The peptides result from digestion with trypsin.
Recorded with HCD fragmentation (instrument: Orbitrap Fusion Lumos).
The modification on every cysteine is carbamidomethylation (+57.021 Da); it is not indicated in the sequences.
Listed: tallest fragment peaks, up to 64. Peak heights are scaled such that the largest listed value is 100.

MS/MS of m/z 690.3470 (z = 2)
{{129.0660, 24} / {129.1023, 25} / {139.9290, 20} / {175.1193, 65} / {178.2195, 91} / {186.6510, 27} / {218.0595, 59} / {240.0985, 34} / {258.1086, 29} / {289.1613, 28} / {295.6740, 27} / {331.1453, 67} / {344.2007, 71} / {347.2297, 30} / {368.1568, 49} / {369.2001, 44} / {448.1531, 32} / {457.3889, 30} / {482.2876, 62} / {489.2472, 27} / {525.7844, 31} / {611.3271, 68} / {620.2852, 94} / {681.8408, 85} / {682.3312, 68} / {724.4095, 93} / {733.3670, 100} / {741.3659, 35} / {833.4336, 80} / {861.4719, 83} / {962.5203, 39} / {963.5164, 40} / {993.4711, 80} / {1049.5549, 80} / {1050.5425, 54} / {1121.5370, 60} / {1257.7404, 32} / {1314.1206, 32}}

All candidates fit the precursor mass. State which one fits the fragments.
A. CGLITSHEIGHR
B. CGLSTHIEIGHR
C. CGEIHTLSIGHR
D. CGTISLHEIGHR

(B)
Totals of matched b and y ions: 7 for A, 10 for B, 4 for C and 6 for D.

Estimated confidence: 99%
Fragment ions:
175.1193: y1
369.2001: y3
482.2876: y4
611.3271: y5
724.4095: y6
861.4719: y7
962.5203: y8
1049.5549: y9
218.0595: b2
331.1453: b3
681.8408: parent-NH3(2+)
963.5164: y8 isotope